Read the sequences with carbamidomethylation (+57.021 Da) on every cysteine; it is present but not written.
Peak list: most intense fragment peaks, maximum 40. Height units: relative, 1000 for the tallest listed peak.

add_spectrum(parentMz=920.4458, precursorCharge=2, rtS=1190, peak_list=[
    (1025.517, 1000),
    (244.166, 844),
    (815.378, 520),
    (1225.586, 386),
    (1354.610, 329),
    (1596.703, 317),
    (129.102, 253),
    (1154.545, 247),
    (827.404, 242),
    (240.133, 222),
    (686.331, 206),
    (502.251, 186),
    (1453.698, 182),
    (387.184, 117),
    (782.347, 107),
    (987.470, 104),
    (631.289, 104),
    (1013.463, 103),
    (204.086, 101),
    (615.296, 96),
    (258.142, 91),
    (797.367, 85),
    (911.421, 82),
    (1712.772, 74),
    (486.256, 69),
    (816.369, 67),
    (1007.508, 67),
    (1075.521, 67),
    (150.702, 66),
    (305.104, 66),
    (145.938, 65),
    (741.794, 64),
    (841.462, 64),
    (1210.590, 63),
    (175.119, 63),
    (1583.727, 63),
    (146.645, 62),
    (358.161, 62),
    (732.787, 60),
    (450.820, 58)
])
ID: KEEVEAEPTPVEEEPK, probability 0.99
Calculated mass: 1838.8786 Da
Error: -0.8 ppm
Matched intensity: 83%
Backbone bonds with an ion: 10 of 15
From protein: Hyaluronan/mRNA-binding protein domain-containing protein (PSYICH_LOCUS4431, A0A9P0CR68)
Species: Psylliodes chrysocephalus
Measured neutral mass: 1838.877 Da
Fragment assignments: 129.102: y1-H2O+ | 240.133: b2-H2O+ | 244.166: y2+ | 258.142: b2+ | 358.161: internal EEV | 387.184: b3+ | 486.256: b4+ | 502.251: y4+ | 615.296: b5+ | 631.289: y5+ | 686.331: b6+ | 797.367: b7-H2O+ | 815.378: b7+ | 827.404: y7+ | 911.421: y8-NH3+ | 1007.508: y9-H2O+ | 1013.463: b9+ | 1025.517: y9+ | 1154.545: y10+ | 1225.586: y11+ | 1354.610: y12+ | 1453.698: y13+ | 1596.703: b14+

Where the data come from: The sample analysed here came from Psylliodes chrysocephalus. The sample: material: whole body, adult females (pool of 4). Proteolysis was carried out with trypsin. The instrument was Q Exactive, and the fragmentation method was HCD.